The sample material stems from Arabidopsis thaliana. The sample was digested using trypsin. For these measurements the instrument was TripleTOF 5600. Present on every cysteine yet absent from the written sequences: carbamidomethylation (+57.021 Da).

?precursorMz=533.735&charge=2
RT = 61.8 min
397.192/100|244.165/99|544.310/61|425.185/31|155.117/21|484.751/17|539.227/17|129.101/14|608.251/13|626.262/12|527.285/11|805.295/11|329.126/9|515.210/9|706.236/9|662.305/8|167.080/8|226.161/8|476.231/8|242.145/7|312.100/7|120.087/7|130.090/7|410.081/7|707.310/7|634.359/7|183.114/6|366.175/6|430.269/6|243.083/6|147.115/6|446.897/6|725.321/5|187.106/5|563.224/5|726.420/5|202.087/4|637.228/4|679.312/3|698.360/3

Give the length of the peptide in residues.
It contains 9 residues.

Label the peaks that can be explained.
147.115: y1 | 243.083: b2 | 244.165: y2 | 312.100: b3-H3PO4 | 410.081: b3 | 425.185: b4-H3PO4 | 430.269: y4 | 484.751: precursor-H3PO4(2+) | 527.285: y5-NH3 | 539.227: b5-H3PO4 | 544.310: y5 | 626.262: b6-H3PO4 | 706.236: b6-H2O | 725.321: b7-H3PO4 | 726.420: y7-H3PO4 | 805.295: b7-H2O

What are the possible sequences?
1) [Gln->pyro-Glu]-QMS[Phospho]INSVPK 99%